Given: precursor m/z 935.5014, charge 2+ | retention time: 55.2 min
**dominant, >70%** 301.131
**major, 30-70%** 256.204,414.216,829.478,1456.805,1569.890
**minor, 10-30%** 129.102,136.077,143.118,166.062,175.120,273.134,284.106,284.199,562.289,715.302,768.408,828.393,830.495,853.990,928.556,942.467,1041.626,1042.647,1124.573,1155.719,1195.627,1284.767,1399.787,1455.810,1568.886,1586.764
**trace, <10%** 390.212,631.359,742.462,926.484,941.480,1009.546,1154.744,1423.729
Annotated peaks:
mz,ion
175.120,y1
390.212,y4
631.359,y7
768.408,y8
1009.546,y10
1124.573,y11
1195.627,y12
1423.729,y14
1586.764,y15
284.199,b2
562.289,b4
143.118,a1
256.204,a2
926.484,parent-H2O(2+)
136.077,Y immonium
Candidate sequences:
- (+57.02)-LLYDLADQLHAAVGASR	65%
Observed mass: 1868.988 Da

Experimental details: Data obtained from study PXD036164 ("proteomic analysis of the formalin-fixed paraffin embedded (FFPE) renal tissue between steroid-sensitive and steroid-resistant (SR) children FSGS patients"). Organism(s): Homo sapiens. Experimental condition: material: kidney biopsy, formalin-fixed paraffin-embedded; clinical group: focal segmental glomerulosclerosis (children). Proteolysis: trypsin. The measurements used Q Exactive HF as the mass spectrometer and HCD for fragmentation.